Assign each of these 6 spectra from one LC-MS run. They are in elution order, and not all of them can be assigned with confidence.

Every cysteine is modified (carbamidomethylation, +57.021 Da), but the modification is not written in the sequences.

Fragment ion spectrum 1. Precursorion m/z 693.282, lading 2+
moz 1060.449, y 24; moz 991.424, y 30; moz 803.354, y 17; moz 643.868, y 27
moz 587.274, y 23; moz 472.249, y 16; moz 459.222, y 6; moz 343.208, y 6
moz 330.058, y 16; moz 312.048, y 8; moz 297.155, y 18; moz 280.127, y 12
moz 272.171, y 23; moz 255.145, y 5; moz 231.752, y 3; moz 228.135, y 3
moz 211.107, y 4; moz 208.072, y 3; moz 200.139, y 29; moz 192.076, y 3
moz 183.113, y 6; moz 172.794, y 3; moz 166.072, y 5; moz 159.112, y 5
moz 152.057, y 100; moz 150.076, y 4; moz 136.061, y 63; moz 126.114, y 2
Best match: NLS[+79.9663]STTDDEAPR (near certain, 98%)
From protein: Ladinin-1 (LAD1, O00515)
Protein's organism: Homo sapiens
Fragment assignments: y2 (272.171) | y3 (343.208) | y4 (472.249) | y5 (587.274) | y7 (803.354) | y9 (991.424) | b2 (228.135) | y2-NH3 (255.145) | y10-H3PO4 (1060.449) | b2-NH3 (211.107) | b3-H3PO4 (297.155) | a2 (200.139)

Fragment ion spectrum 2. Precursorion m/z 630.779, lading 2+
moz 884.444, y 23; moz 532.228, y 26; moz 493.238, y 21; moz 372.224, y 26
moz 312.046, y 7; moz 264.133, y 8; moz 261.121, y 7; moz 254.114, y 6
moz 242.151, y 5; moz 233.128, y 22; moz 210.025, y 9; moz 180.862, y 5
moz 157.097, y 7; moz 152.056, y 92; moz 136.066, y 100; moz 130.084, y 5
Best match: YPSSISSS[+79.9663]PQK (long shot, 20%); else YPSS[+79.9663]ISSSPQK (long shot, 15%); else YPS[+79.9663]SISSSPQK (long shot, 15%); else YPSSIS[+79.9663]SSPQK (long shot, 5%)
The doubt is over which residue is modified.
Fragment assignments for the first candidate: y3 (372.224) | b2 (261.121) | y1-NH3 (130.084) | a2 (233.128)

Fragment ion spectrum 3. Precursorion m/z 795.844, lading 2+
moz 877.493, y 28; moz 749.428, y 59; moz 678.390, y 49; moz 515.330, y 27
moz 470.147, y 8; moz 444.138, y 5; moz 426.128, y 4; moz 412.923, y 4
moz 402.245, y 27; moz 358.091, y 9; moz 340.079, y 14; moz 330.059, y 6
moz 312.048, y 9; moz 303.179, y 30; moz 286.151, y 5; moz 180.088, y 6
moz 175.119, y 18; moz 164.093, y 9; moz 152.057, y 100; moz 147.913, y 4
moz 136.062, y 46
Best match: TSDS[+79.9663]DQQAYLVQR (toss-up, 55%); else TS[+79.9663]DSDQQAYLVQR (long shot, 35%); else T[+79.9663]SDSDQQAYLVQR (long shot, 10%)
The doubt is over which residue is modified.
From protein: Optineurin (OPTN, Q96CV9)
Protein's organism: Homo sapiens
Fragment assignments for the first candidate: y1 (175.119) | y2 (303.179) | y3 (402.245) | y4 (515.330) | y5 (678.390) | y6 (749.428) | y7 (877.493) | y2-NH3 (286.151)

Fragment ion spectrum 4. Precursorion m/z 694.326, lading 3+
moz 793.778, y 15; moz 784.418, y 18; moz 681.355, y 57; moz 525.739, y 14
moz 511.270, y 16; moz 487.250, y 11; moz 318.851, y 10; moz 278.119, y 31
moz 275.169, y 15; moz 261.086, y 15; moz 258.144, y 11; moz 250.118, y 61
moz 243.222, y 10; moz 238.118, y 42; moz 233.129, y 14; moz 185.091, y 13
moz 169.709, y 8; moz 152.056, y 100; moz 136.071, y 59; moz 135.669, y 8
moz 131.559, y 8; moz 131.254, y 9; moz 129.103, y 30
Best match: NYDPYKPLDIT[+79.9663]PPPDQK (likely, 80%); else NYDPY[+79.9663]KPLDITPPPDQK (long shot, 10%)
The doubt is over which residue is modified.
From protein: Protein mono-ADP-ribosyltransferase PARP4 (PARP4, Q9UKK3)
Protein's organism: Homo sapiens
Fragment assignments for the first candidate: y2 (275.169) | y4 (487.250) | y6 (681.355) | b2 (278.119) | y1-H2O (129.103) | y2-NH3 (258.144) | b2-NH3 (261.086) | a2 (250.118)

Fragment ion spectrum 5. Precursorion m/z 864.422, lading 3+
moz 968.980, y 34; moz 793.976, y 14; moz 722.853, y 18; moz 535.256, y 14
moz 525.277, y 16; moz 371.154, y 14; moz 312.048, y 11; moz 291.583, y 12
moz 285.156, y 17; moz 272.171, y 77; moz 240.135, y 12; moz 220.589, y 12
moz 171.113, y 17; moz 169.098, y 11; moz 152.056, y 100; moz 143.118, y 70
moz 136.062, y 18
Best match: GLNPDGTPALSTLGGFSPASKPSS[+79.9663]PR (toss-up, 55%)
Fragment assignments: y2 (272.171) | y19²⁺ (968.980) | b2 (171.113) | b3 (285.156) | y5-H3PO4 (525.277) | a2 (143.118) | int. PA (169.098) | int. PDGT (371.154)

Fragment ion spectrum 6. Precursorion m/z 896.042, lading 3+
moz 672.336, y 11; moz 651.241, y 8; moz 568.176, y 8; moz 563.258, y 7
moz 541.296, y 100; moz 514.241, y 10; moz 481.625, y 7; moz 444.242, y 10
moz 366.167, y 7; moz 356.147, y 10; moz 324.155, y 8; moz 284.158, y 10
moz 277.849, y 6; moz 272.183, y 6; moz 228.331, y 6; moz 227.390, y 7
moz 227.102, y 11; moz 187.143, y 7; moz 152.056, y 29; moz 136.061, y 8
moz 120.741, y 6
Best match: TLSVAAAFNEDEDS[+79.9663]EPEEMPPEAK (long shot, 25%); else TLS[+79.9663]VAAAFNEDEDSEPEEMPPEAK (long shot, 20%); else T[+79.9663]LSVAAAFNEDEDSEPEEMPPEAK (long shot, 15%)
The doubt is over which residue is modified.
Fragment assignments for the first candidate: y4 (444.242) | y5 (541.296) | y6 (672.336) | y9²⁺ (514.241) | b3-H2O (284.158) | a2 (187.143) | int. EP (227.102) | int. PPE (324.155) | int. EPE (356.147)

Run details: organism=Homo sapiens. Recorded for this sample: material: cancer cell line. The enzyme used for digestion was trypsin. Instrument | Q Exactive Plus.